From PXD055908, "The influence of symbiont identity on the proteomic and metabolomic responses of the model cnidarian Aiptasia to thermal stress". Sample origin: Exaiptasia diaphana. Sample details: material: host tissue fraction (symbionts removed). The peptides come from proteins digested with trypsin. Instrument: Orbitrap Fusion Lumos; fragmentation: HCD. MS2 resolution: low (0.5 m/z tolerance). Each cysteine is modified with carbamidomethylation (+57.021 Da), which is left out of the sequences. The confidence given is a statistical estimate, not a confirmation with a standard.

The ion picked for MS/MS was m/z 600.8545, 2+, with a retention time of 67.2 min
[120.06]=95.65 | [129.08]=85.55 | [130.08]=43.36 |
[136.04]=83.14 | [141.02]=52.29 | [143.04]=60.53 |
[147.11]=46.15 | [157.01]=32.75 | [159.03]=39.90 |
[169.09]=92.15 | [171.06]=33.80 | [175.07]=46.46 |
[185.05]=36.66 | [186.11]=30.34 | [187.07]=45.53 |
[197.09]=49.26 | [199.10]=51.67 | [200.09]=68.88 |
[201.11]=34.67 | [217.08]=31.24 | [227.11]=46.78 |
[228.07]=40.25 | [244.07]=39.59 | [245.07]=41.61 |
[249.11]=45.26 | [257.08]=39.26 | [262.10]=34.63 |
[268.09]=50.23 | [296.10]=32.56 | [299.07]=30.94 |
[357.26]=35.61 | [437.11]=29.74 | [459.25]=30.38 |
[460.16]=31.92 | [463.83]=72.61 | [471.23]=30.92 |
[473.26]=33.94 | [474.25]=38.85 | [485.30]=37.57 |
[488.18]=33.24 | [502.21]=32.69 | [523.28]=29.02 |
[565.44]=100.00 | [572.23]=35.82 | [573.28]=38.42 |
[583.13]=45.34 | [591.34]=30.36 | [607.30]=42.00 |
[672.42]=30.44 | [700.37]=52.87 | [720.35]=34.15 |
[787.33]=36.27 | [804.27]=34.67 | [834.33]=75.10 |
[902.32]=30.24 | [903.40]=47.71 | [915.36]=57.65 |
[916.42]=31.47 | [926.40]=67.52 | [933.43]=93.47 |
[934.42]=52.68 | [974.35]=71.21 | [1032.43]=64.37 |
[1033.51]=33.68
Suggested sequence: APVVNIFVVDK
Certainty: very high
PTMs: none
Molecular formula: C57H93N13O15
Calculated monoisotopic mass: 1199.6914 Da
Bond coverage: 9 of 10
Measured neutral mass: 1199.694 Da
Residues whose order the peaks leave open: none
Fragment matches: 120.06: imm. F; 141.02: a2; 147.11: y1; 169.09: b2; 262.10: y2; 268.09: b3; 460.16: y4; 565.44: y10^2; 607.30: y5; 720.35: y6; 834.33: y7; 933.43: y8; 934.42: y8 13C; 1032.43: y9; 1033.51: y9 13C